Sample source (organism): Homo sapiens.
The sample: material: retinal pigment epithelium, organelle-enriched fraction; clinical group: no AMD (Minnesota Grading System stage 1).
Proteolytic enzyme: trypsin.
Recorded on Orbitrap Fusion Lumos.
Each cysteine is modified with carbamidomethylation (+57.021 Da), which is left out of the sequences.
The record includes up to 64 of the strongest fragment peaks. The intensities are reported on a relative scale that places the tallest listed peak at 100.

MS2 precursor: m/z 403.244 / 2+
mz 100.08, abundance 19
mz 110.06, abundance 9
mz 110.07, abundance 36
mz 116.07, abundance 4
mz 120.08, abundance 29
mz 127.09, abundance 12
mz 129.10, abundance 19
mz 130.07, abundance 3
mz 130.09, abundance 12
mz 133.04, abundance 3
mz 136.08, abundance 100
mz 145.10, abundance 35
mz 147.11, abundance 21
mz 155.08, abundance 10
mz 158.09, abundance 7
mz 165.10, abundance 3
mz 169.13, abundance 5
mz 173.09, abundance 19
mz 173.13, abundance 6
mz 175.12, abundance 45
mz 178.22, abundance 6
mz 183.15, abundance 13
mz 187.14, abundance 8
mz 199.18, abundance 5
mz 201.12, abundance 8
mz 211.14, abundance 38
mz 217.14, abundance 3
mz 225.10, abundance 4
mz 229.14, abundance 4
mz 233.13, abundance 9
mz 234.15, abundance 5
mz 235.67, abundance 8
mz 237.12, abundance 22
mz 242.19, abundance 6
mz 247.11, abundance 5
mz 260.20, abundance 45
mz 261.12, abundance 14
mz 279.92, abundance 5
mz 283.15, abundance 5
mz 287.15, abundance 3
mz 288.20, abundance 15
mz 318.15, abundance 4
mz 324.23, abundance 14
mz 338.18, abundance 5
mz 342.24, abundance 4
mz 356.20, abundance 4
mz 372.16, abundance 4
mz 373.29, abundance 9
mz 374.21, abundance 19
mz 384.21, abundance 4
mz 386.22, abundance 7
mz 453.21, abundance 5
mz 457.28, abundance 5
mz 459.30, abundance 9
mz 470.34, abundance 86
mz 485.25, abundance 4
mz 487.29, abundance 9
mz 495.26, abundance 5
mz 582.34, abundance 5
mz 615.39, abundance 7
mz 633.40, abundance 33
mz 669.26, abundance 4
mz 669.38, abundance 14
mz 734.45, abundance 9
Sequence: ATYPLLK
Probability correct: 99%
Runners-up: none
Modified residues: none; Elemental formula: C39H64N8O10; Calculated monoisotopic mass: 804.4745 Da; Bond coverage: 6 of 6; Neutral mass: 804.473 Da; Stretches of unproven order: none
Ions assigned: 129.10 is y1-H2O, 130.09 is y1-NH3, 136.08 is imm. Y, 145.10 is a2, 147.11 is y1, 155.08 is b2-H2O, 173.09 is b2, 183.15 is PL-CO internal, 211.14 is PL internal, 233.13 is YP-CO internal, 235.67 is y4^2+, 242.19 is y2-H2O, 260.20 is y2, 261.12 is YP internal, 318.15 is b3-H2O, 324.23 is PLL internal, 373.29 is y3, 374.21 is YPL internal, 470.34 is y4, 487.29 is YPLL internal, 633.40 is y5, 734.45 is y6